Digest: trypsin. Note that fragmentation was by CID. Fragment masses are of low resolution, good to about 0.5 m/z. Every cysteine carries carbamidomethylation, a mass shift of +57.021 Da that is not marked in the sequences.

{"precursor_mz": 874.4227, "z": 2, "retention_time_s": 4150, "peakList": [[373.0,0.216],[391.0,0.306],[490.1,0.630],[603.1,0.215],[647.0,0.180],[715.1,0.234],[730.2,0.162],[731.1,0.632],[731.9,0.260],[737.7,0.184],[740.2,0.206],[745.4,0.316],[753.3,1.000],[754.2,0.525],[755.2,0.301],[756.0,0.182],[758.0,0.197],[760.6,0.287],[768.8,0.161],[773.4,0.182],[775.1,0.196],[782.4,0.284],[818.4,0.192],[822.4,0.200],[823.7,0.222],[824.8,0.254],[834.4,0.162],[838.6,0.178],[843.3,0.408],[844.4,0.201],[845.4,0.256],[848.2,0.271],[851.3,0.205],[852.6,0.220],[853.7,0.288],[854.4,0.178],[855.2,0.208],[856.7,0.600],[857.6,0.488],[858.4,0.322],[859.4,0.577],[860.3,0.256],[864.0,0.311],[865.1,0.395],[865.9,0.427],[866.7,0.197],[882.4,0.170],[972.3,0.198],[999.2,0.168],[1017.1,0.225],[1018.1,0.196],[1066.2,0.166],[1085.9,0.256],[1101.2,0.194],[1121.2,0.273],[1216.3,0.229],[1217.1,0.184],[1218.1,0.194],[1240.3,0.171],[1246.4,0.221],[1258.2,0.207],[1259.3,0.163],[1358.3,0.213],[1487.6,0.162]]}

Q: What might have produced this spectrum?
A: LETGMDELQQIVEDK [0.99]

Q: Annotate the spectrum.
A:
- 373.0: a4 or y3-H2O
- 391.0: y3
- 490.1: y4
- 603.1: y5
- 647.0: b6
- 731.1: y6
- 731.9: y6+i
- 753.3: y13^2
- 859.4: y7
- 860.3: y7+i
- 865.1: parent-H2O^2
- 972.3: y8
- 999.2: b9-H2O
- 1216.3: y10
- 1217.1: y10+i
- 1487.6: y13-H2O

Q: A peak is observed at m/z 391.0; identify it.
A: It is y3 at m/z 391.0: the last 3 residues (EDK), charge 1+.

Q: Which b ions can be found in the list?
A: b6.

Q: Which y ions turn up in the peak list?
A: y3, y4, y5, y6, y7, y8, y10 and y13.

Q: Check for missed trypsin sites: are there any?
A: None.